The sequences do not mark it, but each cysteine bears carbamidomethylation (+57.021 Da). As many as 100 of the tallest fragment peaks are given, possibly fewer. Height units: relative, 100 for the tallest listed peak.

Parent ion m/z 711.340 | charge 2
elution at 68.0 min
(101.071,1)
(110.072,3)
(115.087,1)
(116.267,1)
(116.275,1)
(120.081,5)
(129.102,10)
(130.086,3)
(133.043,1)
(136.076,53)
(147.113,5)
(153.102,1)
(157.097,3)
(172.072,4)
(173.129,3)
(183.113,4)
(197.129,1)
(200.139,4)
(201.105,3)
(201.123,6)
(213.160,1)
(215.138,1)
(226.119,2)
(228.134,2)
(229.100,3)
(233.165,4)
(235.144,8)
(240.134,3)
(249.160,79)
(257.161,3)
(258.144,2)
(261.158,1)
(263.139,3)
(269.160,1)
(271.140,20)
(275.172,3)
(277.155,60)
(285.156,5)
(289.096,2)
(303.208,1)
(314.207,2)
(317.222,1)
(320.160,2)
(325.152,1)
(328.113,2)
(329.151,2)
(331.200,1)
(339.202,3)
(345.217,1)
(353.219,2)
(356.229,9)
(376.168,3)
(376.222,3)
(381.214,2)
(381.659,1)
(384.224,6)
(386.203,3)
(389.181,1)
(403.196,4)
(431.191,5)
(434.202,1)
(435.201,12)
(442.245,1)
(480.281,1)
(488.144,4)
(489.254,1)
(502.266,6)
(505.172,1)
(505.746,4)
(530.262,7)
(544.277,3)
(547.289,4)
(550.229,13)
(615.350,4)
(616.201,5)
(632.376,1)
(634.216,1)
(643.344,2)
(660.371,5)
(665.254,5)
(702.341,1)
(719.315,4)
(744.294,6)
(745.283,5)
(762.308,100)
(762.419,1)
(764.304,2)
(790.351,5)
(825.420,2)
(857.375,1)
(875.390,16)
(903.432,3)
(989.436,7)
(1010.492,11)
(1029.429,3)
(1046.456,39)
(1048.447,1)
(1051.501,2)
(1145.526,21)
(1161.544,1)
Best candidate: LYVGNLPDDCQK - 99%
PTMs: only the fixed ones | Molecular formula: C61H96N16O21S | Matched intensity: 79% | Organism: Nematostella vectensis | Observed mass: 1420.665 Da | Residues whose order the peaks leave open: L1-Y2
Fragment assignments:
mz,ion
101.071,imm Q
129.102,y1-H2O
130.086,y1-NH3
133.043,imm C(cam)
136.076,imm Y
147.113,y1
157.097,int VG
172.072,int GN
200.139,int NL-CO
228.134,int NL
235.144,int YV-CO
249.160,a2
257.161,y2-H2O
258.144,y2-NH3
263.139,int YV
271.140,int VGN
275.172,y2
277.155,b2
285.156,int GNL
289.096,int CQ
320.160,int YVG
328.113,int PDD
376.222,b3
381.659,y6(2+)
384.224,int VGNL
434.202,int YVGN
435.201,y3
488.144,int PDDC
530.262,b5-NH3
547.289,b5
550.229,y4
616.201,int PDDCQ
632.376,a6
643.344,b6-NH3
660.371,b6
665.254,y5
702.341,precursor-H2O(2+)
744.294,y6-H2O
745.283,y6-NH3
762.308,y6
857.375,y7-H2O
875.390,y7
989.436,y8
1029.429,y9-NH3
1046.456,y9
1145.526,y10

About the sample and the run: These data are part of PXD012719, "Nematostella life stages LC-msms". The sample was obtained from Nematostella vectensis. Digested with trypsin. Setup: Q Exactive, HCD.